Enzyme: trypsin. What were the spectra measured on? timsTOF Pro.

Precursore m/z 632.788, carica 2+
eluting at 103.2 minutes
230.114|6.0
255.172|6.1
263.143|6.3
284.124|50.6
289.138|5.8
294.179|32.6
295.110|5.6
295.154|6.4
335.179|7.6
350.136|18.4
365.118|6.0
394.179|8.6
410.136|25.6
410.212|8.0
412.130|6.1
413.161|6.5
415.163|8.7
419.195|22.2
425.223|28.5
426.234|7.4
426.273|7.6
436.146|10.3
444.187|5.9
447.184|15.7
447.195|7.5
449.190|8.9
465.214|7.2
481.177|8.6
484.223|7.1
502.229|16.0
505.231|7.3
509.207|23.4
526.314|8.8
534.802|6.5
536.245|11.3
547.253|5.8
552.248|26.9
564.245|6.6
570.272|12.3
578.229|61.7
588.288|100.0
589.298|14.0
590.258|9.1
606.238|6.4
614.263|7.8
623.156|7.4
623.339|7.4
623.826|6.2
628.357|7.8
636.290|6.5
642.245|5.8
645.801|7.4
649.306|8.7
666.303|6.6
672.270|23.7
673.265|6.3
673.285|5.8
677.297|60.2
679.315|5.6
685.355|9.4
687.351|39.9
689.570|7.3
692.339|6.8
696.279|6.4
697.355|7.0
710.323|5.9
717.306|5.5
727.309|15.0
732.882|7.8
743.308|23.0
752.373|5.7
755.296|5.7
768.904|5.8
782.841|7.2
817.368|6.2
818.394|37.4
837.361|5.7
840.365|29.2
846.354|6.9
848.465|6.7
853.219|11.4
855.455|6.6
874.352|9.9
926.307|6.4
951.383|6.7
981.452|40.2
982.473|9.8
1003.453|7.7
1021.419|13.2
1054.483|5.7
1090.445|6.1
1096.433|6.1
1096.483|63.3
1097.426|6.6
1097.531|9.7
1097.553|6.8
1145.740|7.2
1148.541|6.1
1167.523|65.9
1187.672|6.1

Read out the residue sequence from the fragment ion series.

A precursor at m/z 632.788 with charge 2+ means a neutral mass of 1263.561 Da.

y ions read from the C-terminal end; the starting point is water plus a proton (19.018):
y2 294.179: +275.161 = maybe F + K; order not shown
y3 425.223: +131.044 = M
y4 588.288: +163.065 = Y
y5 687.351: +99.063 = V
y6 818.394: +131.043 = M
y7 981.452: +163.058 = Y
y8 1096.483: +115.031 = D
y9 1167.523: +71.040 = A
Mass difference, last y ion to MH+: 97.05 = P

We read the b series from the N-terminus, starting from a proton (1.007):
b? 284.124: +283.117 = maybe P + W; order not shown
b? 447.184: +163.060 = Y
b? 578.229: +131.045 = M
b? 677.297: +99.068 = V
b? 840.365: +163.068 = Y
From the final b ion to the whole peptide (MH+ minus water): 406.19 = a stretch of undetermined residues

Together the steps give PADYMVYM<275.161>, with each open stretch written as its mass.

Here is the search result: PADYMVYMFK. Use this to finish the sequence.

The gap of 275.161 is FK, calculated 275.163.
Whole peptide: calculated 1263.567 Da, measured 1263.561.

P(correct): 0.99
Annotation: 284.124 -> b(3), 294.179 -> y(2), 295.110 -> internal-YM, 350.136 -> internal-ADY, 394.179 -> internal-YMV, 410.136 -> internal-DYM, 419.195 -> a(4), 425.223 -> y(3), 447.184 -> b(4), 481.177 -> internal-ADYM, 509.207 -> internal-DYMV, 570.272 -> y(4)-18, 578.229 -> b(5), 588.288 -> y(4), 649.306 -> a(6), 677.297 -> b(6), 687.351 -> y(5), 818.394 -> y(6), 840.365 -> b(7), 981.452 -> y(7), 1096.483 -> y(8), 1167.523 -> y(9)